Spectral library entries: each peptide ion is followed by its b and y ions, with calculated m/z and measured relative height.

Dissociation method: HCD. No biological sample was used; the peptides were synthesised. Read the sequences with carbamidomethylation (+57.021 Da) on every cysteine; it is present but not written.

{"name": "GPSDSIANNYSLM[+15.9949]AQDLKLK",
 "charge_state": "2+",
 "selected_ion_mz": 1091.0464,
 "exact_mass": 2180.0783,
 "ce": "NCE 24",
 "msms": [[260.20, 0.250, "y2"], [357.14, 0.300, "b4"], [388.29, 0.300, "y3"], [444.17, 0.150, "b5"], [501.38, 0.700, "y4"], [557.26, 0.350, "b6"], [616.40, 0.300, "y5"], [628.29, 0.200, "b7"], [742.34, 0.100, "b8"], [744.46, 0.200, "y6"], [812.92, 0.100, "y14++"], [815.50, 0.350, "y7"], [856.38, 0.100, "b9"], [869.46, 0.250, "y15++"], [912.98, 1.000, "y16++"], [961.45, 0.050, "b18++"], [962.53, 0.300, "y8"], [970.49, 0.300, "y17++"], [1014.01, 0.250, "y18++"], [1017.99, 0.650, "b19++"], [1019.44, 0.250, "b10"], [1062.54, 0.100, "y19++"], [1075.62, 0.150, "y9"], [1106.47, 0.050, "b11"], [1162.65, 0.850, "y10"], [1219.56, 0.100, "b12"], [1325.71, 0.500, "y11"], [1366.59, 0.100, "b13"], [1437.63, 0.100, "b14"], [1439.76, 0.350, "y12"], [1553.80, 0.500, "y13"], [1565.69, 0.100, "b15"], [1624.84, 0.800, "y14"], [1680.72, 0.350, "b16"], [1793.80, 0.150, "b17"], [1921.90, 0.100, "b18"]]}

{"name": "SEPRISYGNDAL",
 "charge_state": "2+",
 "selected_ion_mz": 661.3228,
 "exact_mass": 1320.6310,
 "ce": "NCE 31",
 "msms": [[132.10, 0.310, "y1"], [203.14, 0.253, "y2"], [217.08, 0.690, "b2"], [318.17, 0.028, "y3"], [470.24, 0.155, "b4"], [502.74, 0.056, "b9++"], [553.29, 0.042, "y10++"], [560.26, 0.197, "b10++"], [583.32, 0.183, "b5"], [670.35, 0.338, "b6"], [833.42, 0.338, "b7"], [890.44, 0.282, "b8"], [1004.48, 0.296, "b9"], [1008.51, 0.028, "y9"], [1105.56, 0.620, "y10"], [1119.51, 1.000, "b10"], [1190.54, 0.253, "b11"]]}

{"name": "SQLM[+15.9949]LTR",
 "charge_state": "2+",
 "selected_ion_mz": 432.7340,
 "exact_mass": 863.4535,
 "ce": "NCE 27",
 "msms": [[175.12, 0.070, "y1"], [216.10, 0.650, "b2"], [268.65, 0.020, "y4++"], [276.17, 0.120, "y2"], [325.19, 0.110, "y5++"], [329.18, 0.080, "b3"], [389.25, 0.210, "y3"], [476.22, 0.030, "b4"], [536.29, 0.390, "y4"], [649.37, 1.000, "y5"]]}

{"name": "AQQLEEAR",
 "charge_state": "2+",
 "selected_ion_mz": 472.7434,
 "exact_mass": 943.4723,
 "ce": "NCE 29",
 "msms": [[175.12, 0.410, "y1"], [200.10, 0.400, "b2"], [246.16, 0.170, "y2"], [328.16, 0.140, "b3"], [375.20, 0.120, "y3"], [504.24, 0.270, "y4"], [617.33, 0.360, "y5"], [745.38, 1.000, "y6"]]}

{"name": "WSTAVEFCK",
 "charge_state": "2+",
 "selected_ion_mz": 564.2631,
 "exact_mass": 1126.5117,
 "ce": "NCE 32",
 "msms": [[147.11, 0.200, "y1"], [274.12, 0.340, "b2"], [307.14, 1.000, "y2"], [341.67, 0.050, "y5++"], [375.17, 0.050, "b3"], [377.18, 0.030, "y6++"], [427.71, 0.020, "y7++"], [446.20, 0.030, "b4"], [454.21, 0.950, "y3"], [545.27, 0.020, "b5"], [583.25, 0.890, "y4"], [682.32, 0.720, "y5"], [753.36, 0.700, "y6"], [854.41, 0.940, "y7"], [941.44, 0.850, "y8"]]}